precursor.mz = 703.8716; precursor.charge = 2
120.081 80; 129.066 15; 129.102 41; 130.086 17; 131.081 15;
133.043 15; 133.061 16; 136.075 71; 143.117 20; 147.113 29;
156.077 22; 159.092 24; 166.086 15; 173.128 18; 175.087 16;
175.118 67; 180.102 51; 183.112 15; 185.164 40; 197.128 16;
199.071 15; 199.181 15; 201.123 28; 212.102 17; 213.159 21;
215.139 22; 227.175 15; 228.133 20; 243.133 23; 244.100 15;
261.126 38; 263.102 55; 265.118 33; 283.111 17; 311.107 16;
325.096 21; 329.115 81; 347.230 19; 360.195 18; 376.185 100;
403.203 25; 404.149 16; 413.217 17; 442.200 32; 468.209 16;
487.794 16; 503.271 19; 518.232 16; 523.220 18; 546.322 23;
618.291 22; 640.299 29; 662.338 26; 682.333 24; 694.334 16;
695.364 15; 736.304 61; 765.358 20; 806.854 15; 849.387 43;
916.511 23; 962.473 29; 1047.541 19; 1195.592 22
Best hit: LVM(ox)MEQIAQSLK
Estimated confidence: 0.90
Theoretical neutral mass: 1405.7309 Da | Precursor mass error: -1.6 ppm | Bond coverage: 6 of 11 | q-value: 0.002
Peak identities:
120.081 80 (unassigned); 129.066 15 (unassigned); 129.102 41 (y1-18); 130.086 17 (y1-17); 131.081 15 (unassigned);
133.043 15 (unassigned); 133.061 16 (unassigned); 136.075 71 (unassigned); 143.117 20 (unassigned); 147.113 29 (y1);
156.077 22 (unassigned); 159.092 24 (unassigned); 166.086 15 (unassigned); 173.128 18 (unassigned); 175.087 16 (unassigned);
175.118 67 (unassigned); 180.102 51 (unassigned); 183.112 15 (unassigned); 185.164 40 (a2); 197.128 16 (unassigned);
199.071 15 (unassigned); 199.181 15 (unassigned); 201.123 28 (unassigned); 212.102 17 (unassigned); 213.159 21 (b2);
215.139 22 (unassigned); 227.175 15 (unassigned); 228.133 20 (unassigned); 243.133 23 (unassigned); 244.100 15 (unassigned);
261.126 38 (unassigned); 263.102 55 (unassigned); 265.118 33 (unassigned); 283.111 17 (unassigned); 311.107 16 (unassigned);
325.096 21 (unassigned); 329.115 81 (unassigned); 347.230 19 (y3); 360.195 18 (b3); 376.185 100 (unassigned);
403.203 25 (unassigned); 404.149 16 (unassigned); 413.217 17 (unassigned); 442.200 32 (unassigned); 468.209 16 (unassigned);
487.794 16 (unassigned); 503.271 19 (unassigned); 518.232 16 (unassigned); 523.220 18 (unassigned); 546.322 23 (y5);
618.291 22 (unassigned); 640.299 29 (unassigned); 662.338 26 (unassigned); 682.333 24 (unassigned); 694.334 16 (unassigned);
695.364 15 (parent-17^2); 736.304 61 (unassigned); 765.358 20 (unassigned); 806.854 15 (unassigned); 849.387 43 (unassigned);
916.511 23 (y8); 962.473 29 (unassigned); 1047.541 19 (y9); 1195.592 22 (unassigned)

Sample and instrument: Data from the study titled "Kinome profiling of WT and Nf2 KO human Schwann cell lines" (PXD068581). The sample was prepared from Homo sapiens. Sample conditions: strain: hTERT ipn02.3 2lambda Schwann cell line; material: cultured Schwann cells; genotype: NF2 knockout; clone: NF2 knockout clone 3; medium: DMEM with 10% fetal bovine serum; extract: multiplexed kinase inhibitor bead (MIB) enrichment. The peptides come from proteins digested with trypsin. Fragmentation: HCD; instrument: Q Exactive HF.